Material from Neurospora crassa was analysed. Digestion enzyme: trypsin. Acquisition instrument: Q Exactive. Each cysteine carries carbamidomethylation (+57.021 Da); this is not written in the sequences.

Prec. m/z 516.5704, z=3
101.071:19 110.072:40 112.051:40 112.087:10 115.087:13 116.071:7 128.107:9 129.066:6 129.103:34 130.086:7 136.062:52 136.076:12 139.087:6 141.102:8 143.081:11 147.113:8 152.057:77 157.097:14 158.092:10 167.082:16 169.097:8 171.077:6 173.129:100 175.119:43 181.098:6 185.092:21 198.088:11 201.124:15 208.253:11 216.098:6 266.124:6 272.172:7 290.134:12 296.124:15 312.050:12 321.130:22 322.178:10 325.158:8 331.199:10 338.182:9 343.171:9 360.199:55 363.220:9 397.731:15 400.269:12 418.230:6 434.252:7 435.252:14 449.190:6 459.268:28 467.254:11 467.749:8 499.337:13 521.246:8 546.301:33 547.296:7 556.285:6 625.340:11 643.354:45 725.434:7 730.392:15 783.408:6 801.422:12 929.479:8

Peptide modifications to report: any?
Yes, the peptide bears phosphorylation on S3.

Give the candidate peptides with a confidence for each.
TVS[Phospho]NHQASPSVGGAR
Posterior probability: 0.95

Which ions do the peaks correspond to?
mz,ion
175.119,y(1)
360.199,y(4)
459.268,y(5)
546.301,y(6)
643.354,y(7)
322.178,y(7)^2+
730.392,y(8)
801.422,y(9)
929.479,y(10)
201.124,b(2)
158.092,y(1)-NH3
343.171,y(4)-NH3
625.340,y(7)-H2O
783.408,y(9)-H2O
521.246,b(5)-H3PO4
325.158,b(6)-H3PO4^2+
173.129,a(2)
129.066,int(GA)
129.103,int(VG-CO)
157.097,int(VG)
167.082,int(SP-H2O)
185.092,int(SP)
266.124,int(HQ)
101.071,immonium Q
110.072,immonium H
112.087,immonium R-NH3

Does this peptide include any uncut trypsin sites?
Missed cleavages: none.